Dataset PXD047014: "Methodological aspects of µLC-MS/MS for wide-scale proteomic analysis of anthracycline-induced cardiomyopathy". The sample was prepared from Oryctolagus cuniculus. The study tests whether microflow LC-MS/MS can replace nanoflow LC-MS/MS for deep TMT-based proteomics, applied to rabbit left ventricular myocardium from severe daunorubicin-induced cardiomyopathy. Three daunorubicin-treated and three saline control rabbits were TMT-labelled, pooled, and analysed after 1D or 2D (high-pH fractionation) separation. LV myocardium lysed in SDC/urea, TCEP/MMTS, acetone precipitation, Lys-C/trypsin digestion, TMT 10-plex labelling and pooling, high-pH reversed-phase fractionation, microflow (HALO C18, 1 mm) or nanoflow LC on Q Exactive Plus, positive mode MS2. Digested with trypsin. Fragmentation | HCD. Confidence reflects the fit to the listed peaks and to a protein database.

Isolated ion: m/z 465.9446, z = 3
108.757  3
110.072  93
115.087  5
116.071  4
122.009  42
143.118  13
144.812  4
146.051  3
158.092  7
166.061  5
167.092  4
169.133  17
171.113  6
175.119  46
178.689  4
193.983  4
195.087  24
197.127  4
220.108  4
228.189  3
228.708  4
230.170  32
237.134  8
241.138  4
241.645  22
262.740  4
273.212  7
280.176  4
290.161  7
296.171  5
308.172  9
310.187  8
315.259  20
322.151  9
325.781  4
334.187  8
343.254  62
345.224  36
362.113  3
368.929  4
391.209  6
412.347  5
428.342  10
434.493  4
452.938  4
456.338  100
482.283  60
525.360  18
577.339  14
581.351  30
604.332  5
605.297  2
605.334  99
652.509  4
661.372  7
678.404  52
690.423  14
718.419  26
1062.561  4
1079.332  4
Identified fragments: Imm-H at 110.072; int(GI-28) at 143.118; y1-17 at 158.092; int(HG-28) at 167.092; int(PV-28) at 169.133; int(GI) at 171.113; y1 at 175.119; int(HG) at 195.087; int(PV) at 197.127; cleaved tag at 230.170; int(VH) at 237.134; y4^2+ at 241.645; int(HGI) at 308.172; a1 at 315.259; int(PVH) at 334.187; b1 at 343.254; y3 at 345.224; int(PVHG) at 391.209; a2 at 428.342; b2 at 456.338; y4 at 482.283; a3 at 577.339; y5 at 581.351; b3 at 605.334; y6-17 at 661.372; y6 at 678.404; a4 at 690.423; b4 at 718.419
Best match: (tmt)-LLC(mmts)IPVHGIR [99%]
PTMs: a TMT 6/10/11-plex tag on the N-terminus and methylthio (MMTS) blocking on C3; Molecular formula: C60[13C]4H111N16[15N]O13S2; Calculated mass: 1394.8093 Da; Matched intensity: 81%; Backbone bonds with an ion: 8 of 9; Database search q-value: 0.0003; Stretches of unproven order: G8-I9